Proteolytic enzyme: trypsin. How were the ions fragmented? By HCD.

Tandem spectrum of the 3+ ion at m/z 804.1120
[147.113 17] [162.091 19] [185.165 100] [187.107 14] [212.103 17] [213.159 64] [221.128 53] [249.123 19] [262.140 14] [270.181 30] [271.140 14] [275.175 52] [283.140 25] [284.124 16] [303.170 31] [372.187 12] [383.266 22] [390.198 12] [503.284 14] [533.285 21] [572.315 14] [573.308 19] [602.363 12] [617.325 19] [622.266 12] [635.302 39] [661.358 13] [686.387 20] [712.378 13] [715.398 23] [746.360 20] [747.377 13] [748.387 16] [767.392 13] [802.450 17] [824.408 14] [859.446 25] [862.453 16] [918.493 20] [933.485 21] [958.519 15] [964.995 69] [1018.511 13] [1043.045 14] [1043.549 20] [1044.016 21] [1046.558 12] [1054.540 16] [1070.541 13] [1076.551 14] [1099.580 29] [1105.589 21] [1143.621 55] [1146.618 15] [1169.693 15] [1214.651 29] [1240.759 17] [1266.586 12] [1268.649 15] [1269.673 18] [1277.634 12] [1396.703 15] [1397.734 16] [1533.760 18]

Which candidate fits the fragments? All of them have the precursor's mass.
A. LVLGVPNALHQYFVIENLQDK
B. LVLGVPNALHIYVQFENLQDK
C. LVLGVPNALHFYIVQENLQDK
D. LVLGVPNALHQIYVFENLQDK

Option A. Compare the matched b and y ions: 18 for A, 15 for B, 15 for C and 16 for D.

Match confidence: almost certain, 99%
Fragment annotation:
- y1, 147.11
- a2, 185.17
- b2, 213.16
- y2, 262.14
- int(VLG), 270.18
- int(PNA), 283.14
- y3-H2O, 372.19
- b4, 383.27
- y3, 390.20
- y4, 503.28
- int(PNALH), 533.29
- y5, 617.33
- y6, 746.36
- y12++, 767.39
- y7, 859.45
- y8, 958.52
- y16++, 965.00
- y18++, 1043.05
- y18++ isotope, 1043.55
- y19++, 1099.58
- y9, 1105.59
- y10, 1268.65
- y11, 1396.70
- y12, 1533.76